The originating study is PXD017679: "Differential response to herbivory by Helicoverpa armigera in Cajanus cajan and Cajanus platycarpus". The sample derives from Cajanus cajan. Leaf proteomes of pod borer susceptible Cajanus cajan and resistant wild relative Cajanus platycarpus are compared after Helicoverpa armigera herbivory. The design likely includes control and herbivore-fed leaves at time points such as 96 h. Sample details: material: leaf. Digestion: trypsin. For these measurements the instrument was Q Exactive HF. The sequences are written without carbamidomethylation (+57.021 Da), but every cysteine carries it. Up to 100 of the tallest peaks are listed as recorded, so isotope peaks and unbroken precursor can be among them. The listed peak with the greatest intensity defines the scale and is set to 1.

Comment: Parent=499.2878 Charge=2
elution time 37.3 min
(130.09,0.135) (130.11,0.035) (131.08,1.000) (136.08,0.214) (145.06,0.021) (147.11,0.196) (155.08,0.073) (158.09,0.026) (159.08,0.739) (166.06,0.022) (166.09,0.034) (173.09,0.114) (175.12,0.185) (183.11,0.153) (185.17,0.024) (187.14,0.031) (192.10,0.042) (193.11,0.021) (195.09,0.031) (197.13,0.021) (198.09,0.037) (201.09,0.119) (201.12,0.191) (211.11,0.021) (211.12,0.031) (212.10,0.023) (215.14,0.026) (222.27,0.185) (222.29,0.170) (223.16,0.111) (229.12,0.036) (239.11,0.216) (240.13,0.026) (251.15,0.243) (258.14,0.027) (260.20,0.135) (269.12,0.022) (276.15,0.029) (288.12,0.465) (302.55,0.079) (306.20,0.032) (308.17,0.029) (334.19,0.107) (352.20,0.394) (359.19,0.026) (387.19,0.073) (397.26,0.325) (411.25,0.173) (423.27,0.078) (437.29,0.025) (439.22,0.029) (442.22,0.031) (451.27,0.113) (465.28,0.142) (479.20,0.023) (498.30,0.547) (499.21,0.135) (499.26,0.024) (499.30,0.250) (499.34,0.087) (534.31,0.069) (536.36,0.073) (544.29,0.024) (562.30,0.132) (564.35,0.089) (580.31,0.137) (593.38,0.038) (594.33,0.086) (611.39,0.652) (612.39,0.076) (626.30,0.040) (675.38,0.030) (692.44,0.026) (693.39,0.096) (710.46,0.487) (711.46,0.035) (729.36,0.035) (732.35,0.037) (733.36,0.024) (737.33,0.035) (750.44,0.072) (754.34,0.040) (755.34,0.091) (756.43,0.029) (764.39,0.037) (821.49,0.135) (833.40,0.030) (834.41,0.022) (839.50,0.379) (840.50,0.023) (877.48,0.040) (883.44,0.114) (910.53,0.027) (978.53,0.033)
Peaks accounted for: 131.08 = a2, 159.08 = b2, 611.39 = y5, 710.46 = y6, 288.12 = b3, 352.20 = int(ITH), 839.50 = y7, 397.26 = y3, 251.15 = int(HL), 239.11 = int(TH), 147.11 = y1, 201.12 = int(EV-CO), 411.25 = y7-H2O²⁺, 465.28 = int(ITHL), 130.09 = y1-NH3, 260.20 = y2, 821.49 = y7-H2O, 201.09 = int(AE), 173.09 = int(AE-CO), 451.27 = int(VITH), 223.16 = int(HL-CO), 334.19 = int(ITH-H2O), 612.39 = y5 13C, 387.19 = b4, 593.38 = y5-H2O, 229.12 = int(EV), 711.46 = y6 13C, 306.20 = y5²⁺, 211.12 = int(TH-CO), 187.14 = int(IT-CO), 910.53 = y8, 215.14 = int(IT), 692.44 = y6-H2O, 359.19 = a4, 840.50 = y7 13C, 211.11 = int(EV-H2O), 197.13 = int(IT-H2O)
First choice: SAEVITHLK [99%]
Elemental formula: C44H76N12O14
Theoretical neutral mass: 996.5604 Da
Precursor error: +0.7 ppm
Backbone bonds with an ion: 7 of 8
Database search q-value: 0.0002
Source protein: Pyruvate kinase (KK1_007314, A0A151U5U0)
Position in protein: 286-294
Protein's organism: Cajanus cajan
Observed mass: 996.561 Da